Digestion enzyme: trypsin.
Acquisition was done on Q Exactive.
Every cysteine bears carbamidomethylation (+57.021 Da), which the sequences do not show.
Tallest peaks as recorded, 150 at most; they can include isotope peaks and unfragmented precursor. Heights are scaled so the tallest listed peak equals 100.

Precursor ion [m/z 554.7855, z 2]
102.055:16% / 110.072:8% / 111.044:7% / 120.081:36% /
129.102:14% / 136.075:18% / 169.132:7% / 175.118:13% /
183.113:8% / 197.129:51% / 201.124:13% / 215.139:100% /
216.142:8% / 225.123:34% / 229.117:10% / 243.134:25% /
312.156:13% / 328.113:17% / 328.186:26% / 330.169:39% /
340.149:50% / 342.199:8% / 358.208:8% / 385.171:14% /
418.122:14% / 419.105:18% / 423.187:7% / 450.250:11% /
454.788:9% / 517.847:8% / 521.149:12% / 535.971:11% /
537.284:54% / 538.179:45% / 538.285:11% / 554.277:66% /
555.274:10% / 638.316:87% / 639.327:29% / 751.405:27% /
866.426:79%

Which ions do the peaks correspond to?
215.139 [a2+]; 638.316 [y6+]; 866.426 [y8+]; 537.284 [y5+]; 340.149 [b3-H2O+]; 330.169 [a3+]; 120.081 [imm(F)]; 225.123 [b2-H2O+]; 751.405 [y7+]; 243.134 [b2+]; 102.055 [a1+]; 175.118 [y1+]; 201.124 [int. ID-CO]; 450.250 [y4+]; 538.285 [y5+ isotope]; 229.117 [int. ID]; 342.199 [int. IDL]; 216.142 [a2+ isotope]

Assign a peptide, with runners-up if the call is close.
EIDLTSAFGR (high, 99%)